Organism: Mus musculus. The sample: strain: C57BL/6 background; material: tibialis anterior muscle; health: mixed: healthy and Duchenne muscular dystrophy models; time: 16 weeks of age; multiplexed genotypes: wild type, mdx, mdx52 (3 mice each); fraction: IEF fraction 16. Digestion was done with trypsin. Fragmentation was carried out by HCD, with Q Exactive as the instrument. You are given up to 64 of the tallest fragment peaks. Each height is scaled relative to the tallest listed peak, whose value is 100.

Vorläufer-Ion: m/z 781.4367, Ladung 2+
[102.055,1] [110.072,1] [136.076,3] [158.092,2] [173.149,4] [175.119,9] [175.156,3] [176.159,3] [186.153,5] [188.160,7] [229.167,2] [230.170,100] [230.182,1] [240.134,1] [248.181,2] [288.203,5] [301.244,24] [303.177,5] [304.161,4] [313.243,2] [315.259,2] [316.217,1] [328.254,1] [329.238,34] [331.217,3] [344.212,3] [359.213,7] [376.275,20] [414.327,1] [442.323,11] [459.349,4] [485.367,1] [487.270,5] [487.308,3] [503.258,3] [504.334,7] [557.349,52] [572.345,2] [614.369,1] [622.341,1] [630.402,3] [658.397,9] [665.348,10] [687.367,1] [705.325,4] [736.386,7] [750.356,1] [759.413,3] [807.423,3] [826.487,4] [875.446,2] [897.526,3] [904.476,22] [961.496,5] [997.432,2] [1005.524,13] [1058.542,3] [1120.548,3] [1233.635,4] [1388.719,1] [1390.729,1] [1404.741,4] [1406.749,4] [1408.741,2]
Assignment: [TMT6plex]-VLDTPAAC[Carbamidomethyl]Q[Deamidated]K[TMT6plex]
Match probability: 0.98
Competing matches: n/a
Calculated monoisotopic mass: 1560.8587 Da; Mass error: +0.1 ppm; Intensity explained: 71%; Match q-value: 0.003; Protein: Titin (Ttn, A2ASS6); Location: 29151-29160; Organism: Mus musculus; Order not shown by the fragments: C8-Q9
Assigned peaks:
230.170	intact tag
240.134	int(PAA)
301.244	a1
329.238	b1
376.275	y1
414.327	a2
442.323	b2
487.308	y2-H2O
557.349	b3
630.402	a4
658.397	b4
665.348	y3
736.386	y4
807.423	y5
826.487	b6
897.526	b7
904.476	y6
1005.524	y7
1120.548	y8
1233.635	y9